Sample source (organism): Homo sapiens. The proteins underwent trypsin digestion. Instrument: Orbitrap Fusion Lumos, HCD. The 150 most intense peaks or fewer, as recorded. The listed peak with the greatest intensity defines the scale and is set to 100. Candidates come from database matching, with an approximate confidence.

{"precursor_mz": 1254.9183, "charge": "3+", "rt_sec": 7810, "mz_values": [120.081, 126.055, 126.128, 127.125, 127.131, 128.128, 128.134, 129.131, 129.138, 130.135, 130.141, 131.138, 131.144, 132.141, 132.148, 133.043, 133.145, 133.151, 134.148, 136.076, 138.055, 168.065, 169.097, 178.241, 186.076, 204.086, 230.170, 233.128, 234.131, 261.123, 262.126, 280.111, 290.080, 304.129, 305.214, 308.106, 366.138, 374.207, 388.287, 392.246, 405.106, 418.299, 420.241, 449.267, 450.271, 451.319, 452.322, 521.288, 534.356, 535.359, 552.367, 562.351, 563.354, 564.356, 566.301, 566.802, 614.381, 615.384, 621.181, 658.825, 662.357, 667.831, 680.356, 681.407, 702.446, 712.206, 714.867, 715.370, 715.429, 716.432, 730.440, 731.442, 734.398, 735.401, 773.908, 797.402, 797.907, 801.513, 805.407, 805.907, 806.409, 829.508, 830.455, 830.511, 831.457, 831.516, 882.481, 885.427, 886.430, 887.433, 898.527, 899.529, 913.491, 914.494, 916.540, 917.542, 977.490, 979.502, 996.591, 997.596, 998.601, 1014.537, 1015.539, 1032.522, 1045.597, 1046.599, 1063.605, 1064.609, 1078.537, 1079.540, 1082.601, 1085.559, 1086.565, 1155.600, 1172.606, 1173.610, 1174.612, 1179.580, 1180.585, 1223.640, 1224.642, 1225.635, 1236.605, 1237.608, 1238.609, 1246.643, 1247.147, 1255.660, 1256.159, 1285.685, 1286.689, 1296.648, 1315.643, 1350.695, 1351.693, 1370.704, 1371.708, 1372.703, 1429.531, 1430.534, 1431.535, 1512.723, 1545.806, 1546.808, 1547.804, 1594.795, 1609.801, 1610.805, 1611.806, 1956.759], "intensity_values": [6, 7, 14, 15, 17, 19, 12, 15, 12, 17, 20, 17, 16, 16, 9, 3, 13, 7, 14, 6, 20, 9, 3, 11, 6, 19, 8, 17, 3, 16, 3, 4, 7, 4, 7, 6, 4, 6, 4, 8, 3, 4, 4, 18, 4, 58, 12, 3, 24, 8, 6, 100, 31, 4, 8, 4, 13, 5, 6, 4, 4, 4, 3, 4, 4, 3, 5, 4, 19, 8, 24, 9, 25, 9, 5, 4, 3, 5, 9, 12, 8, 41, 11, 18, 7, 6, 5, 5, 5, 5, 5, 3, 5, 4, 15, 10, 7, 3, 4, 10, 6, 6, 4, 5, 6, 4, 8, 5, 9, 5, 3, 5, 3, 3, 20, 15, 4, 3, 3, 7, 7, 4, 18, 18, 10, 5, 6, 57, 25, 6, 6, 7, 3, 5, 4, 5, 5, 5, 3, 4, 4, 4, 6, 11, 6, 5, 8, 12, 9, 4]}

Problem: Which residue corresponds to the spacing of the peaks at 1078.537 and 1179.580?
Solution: For a gap of 101.043, the match is threonine (T), with residue mass 101.048.

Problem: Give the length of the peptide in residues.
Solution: 27 amino acid residues.

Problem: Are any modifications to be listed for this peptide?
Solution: Yes. To report: a TMTpro tag on the N-terminus, carbamidomethylation on C9, carbamidomethylation on C11, oxidation on M23 and a TMTpro tag on K27.

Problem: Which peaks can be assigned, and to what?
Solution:
562.35,b3
451.32,y1
829.51,b6
563.35,b3 isotope
730.44,b5
534.36,a3
130.14,reporter ion
1172.61,y8-64
128.13,reporter ion
715.43,y3
830.51,b6 isotope
449.27,b2
1237.61,y8 isotope
1236.61,y8
127.13,reporter ion
130.14,reporter ion
131.14,reporter ion
233.13,int. YP-28
132.14,reporter ion
261.12,int. YP
131.14,reporter ion
127.13,reporter ion
1173.61,y8-64 isotope
916.54,b7
129.13,reporter ion
126.13,reporter ion
134.15,reporter ion
614.38,y2
133.15,reporter ion
129.14,reporter ion
128.13,reporter ion
452.32,y1 isotope
805.91,y11^2 isotope
1610.81,y11 isotope
830.46,y4
1546.81,y11-64 isotope
1238.61,y8 2nd isotope
917.54,b7 isotope
731.44,b5 isotope
132.15,reporter ion
1078.54,y6
1611.81,y11 2nd isotope
805.41,y11^2
1609.80,y11
716.43,y3 isotope
806.41,y11^2 2nd isotope
1063.61,b8
392.25,b1
535.36,a3 isotope
133.15,reporter ion
1224.64,b9 isotope
1223.64,b9
290.08,int. C(cam)E
305.21,cleaved tag
977.49,y5
831.46,y4 isotope
1286.69,y9-64 isotope
120.08,imm(F)
1014.54,y6-64
1285.69,y9-64
1545.81,y11-64
136.08,imm(Y)
831.52,b6 2nd isotope
1547.80,y11-64 2nd isotope
1045.60,b8-18
374.21,int. PYL
308.11,int. FC(cam)
913.49,y5-64
1371.71,b10 isotope
615.38,y2 isotope
1370.70,b10
1079.54,y6 isotope
1064.61,b8 isotope
898.53,b7-18
1372.70,b10 2nd isotope
801.51,a6
280.11,int. FC(cam)-28
564.36,b3 2nd isotope
1015.54,y6-64 isotope
1046.60,b8-18 isotope
702.45,a5
450.27,b2 isotope
1512.72,b11-18
1225.64,b9 2nd isotope
914.49,y5-64 isotope
1174.61,y8-64 2nd isotope
234.13,int. YP-28 isotope
1179.58,y7
899.53,b7-18 isotope
262.13,int. YP isotope
169.10,int. PA
133.04,imm(C(cam))
1180.59,y7 isotope
405.11,int. C(cam)ED

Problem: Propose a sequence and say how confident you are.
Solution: (tmtpro)-SGIPAVSFC(cam)FC(cam)EDTDYPYLGTTM(ox)DTYK(tmtpro) (confidence 0.99)

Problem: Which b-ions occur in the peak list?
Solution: b1, b2, b3, b5, b6, b7, b8, b9 and b10.

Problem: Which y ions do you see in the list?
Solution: y1, y2, y3, y4, y5, y6, y7, y8 and y11.